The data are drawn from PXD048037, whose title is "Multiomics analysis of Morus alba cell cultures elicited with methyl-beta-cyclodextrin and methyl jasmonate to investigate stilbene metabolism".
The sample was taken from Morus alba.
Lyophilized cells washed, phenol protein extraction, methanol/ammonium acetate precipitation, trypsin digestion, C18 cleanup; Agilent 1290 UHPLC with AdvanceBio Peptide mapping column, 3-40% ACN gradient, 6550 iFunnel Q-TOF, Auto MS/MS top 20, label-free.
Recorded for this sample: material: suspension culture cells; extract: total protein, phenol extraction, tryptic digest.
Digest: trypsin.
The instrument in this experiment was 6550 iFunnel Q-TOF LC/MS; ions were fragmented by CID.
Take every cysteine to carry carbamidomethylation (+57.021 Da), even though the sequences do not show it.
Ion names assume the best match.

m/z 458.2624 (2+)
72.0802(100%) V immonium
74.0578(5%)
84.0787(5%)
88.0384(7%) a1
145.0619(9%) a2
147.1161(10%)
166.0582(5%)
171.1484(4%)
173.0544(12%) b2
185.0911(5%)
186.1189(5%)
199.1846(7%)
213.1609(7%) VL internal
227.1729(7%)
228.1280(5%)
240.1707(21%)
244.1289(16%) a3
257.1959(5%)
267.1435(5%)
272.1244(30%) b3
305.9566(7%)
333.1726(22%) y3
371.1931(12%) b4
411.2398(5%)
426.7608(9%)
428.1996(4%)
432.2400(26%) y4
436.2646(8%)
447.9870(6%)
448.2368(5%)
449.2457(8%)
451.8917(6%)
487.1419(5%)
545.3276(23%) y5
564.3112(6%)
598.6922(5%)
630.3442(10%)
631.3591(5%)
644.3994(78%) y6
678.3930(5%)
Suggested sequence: DGVVLVGEK [secure]
Modified residues: none
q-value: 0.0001
From protein: Proteasome subunit alpha type (L484_017207, W9R3I6)
Residues: 41-49
Residues whose order the peaks leave open: D1-G2, G7-K9